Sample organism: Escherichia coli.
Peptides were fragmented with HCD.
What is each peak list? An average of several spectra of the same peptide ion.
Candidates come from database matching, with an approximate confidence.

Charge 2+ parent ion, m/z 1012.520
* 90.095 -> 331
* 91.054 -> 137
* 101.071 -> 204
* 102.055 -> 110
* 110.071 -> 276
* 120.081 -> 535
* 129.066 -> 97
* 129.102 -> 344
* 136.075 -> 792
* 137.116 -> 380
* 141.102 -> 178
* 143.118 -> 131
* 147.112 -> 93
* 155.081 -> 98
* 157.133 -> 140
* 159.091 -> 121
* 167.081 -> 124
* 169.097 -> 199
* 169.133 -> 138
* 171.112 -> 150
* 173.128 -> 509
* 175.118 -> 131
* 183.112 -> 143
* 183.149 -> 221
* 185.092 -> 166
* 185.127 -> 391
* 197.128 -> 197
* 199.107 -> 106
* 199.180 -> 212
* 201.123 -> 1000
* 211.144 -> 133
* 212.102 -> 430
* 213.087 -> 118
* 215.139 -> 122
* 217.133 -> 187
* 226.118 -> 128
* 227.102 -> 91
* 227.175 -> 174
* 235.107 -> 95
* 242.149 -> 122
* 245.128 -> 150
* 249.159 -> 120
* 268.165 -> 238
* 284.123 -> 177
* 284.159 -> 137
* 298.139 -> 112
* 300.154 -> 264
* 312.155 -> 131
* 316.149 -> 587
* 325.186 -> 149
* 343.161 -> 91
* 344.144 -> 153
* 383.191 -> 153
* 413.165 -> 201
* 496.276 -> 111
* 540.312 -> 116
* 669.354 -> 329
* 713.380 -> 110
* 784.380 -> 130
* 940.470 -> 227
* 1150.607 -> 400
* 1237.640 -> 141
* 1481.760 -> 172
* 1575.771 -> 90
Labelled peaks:
201.123: b2
316.149: b3
120.081: imm F
173.128: a2
1150.607: y10
185.127: y1
669.354: y5
268.165: int. PIG
940.470: y8
101.071: imm Q
1481.760: y13
344.144: int. VDE
325.186: int. INP
183.112: b2-H2O
1237.640: y11
784.380: y6
540.312: y4
298.139: b3-H2O
102.055: imm E
343.161: int. DIN
Candidate: SLDINPFSPIGVDEQQVR(+10) (99%)
Calculated monoisotopic mass: 2023.0250 Da | Bonds covered: 10 of 17 | Protein match: Glutamate--cysteine ligase (gshA, P0A6W9) | Protein's organism: Escherichia coli | Residues the ladder does not order: S1-L2, I4-N5, P6-F7, P9-I10, G11-V12, Q15-V17